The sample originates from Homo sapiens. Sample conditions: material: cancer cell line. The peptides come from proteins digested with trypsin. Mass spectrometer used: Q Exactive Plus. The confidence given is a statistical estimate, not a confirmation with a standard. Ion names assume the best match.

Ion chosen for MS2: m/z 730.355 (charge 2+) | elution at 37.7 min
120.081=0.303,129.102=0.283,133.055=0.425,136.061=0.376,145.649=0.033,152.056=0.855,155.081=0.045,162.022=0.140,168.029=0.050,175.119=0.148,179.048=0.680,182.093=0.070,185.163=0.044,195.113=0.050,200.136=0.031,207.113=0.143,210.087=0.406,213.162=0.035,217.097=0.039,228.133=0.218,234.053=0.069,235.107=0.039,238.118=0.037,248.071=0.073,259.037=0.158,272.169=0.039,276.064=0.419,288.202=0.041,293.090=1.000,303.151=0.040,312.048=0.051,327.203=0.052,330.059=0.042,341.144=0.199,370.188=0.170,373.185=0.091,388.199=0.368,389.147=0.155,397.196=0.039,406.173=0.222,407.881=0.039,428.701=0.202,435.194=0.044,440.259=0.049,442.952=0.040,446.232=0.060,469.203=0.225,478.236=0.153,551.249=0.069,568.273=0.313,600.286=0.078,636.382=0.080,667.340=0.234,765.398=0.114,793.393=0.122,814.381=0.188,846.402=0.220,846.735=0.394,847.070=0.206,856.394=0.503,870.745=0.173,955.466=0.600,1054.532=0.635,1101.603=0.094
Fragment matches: 179.048: y1 | 228.133: internal QV | 276.064: y2-NH3 | 293.090: y2 | 327.203: internal QVV | 341.144: internal QPD | 370.188: b3-H2O | 388.199: b3 | 389.147: y3-NH3 | 406.173: y3 | 428.701: b7(2+) | 469.203: internal QPDQ | 478.236: b8(2+) | 568.273: internal PDQQV | 667.340: internal PDQQVV | 856.394: b7 | 955.466: b8 | 1054.532: b9
First choice: KMQPDQQVVINC[Carbamidomethyl], 0.99
Modified residues: carbamidomethylation on C12; Cleavages seen: 6 of 11; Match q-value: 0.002; Source protein: Vasodilator-stimulated phosphoprotein (VASP, P50552); Species: Homo sapiens; Residues whose order the peaks leave open: K1-Q3, P4-Q7